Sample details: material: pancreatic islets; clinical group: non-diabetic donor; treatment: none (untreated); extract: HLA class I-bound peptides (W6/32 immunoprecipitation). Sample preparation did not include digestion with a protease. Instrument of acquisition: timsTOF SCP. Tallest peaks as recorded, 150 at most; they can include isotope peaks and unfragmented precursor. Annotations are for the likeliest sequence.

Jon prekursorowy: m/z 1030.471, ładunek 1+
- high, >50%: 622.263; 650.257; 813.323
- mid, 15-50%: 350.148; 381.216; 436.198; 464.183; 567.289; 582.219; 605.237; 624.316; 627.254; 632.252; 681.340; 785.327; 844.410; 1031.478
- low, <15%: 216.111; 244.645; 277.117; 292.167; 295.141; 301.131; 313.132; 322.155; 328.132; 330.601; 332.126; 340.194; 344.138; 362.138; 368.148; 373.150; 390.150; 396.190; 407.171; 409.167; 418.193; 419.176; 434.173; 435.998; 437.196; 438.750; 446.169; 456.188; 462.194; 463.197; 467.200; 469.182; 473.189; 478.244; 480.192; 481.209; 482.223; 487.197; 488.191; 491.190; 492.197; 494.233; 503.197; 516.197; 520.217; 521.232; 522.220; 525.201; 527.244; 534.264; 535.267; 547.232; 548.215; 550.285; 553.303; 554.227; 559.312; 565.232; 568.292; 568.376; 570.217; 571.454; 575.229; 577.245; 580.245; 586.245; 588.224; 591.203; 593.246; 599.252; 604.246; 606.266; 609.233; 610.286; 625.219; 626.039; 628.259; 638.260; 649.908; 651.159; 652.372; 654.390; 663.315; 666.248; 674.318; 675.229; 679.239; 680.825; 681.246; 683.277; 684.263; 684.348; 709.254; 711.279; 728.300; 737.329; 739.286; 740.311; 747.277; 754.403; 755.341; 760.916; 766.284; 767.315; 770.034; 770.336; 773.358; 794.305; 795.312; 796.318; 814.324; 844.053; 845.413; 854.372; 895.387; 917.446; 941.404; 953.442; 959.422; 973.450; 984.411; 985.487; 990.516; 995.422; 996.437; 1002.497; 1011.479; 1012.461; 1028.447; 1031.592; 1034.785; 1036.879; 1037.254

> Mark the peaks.
y(3) 381.216, y(4) 567.289, y(5) 624.316, y(6) 681.340, y(7) 844.410, y(8) 973.450, b(3) 350.148, b(4) 407.171, b(5) 464.183, b(6) 650.257, b(7) 813.323, b(8) 941.404, y(4)-NH3 550.285, b(5)-H2O 446.169, b(6)-H2O 632.252, b(7)-H2O 795.312, a(6) 622.263, a(7) 785.327, p-H2O 1012.461, internal-YK 292.167, internal-GGW 301.131, internal-WYK 478.244, internal-GWYK 535.267, y(4) isotope 568.292, b(7)-H2O isotope 796.318, b(7) isotope 814.324, y(7) isotope 845.413

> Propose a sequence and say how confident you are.
GEYGGWYKA, secure

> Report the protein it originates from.
Kinesin light chain 1 (KLC1, Q07866), residues 447 to 455.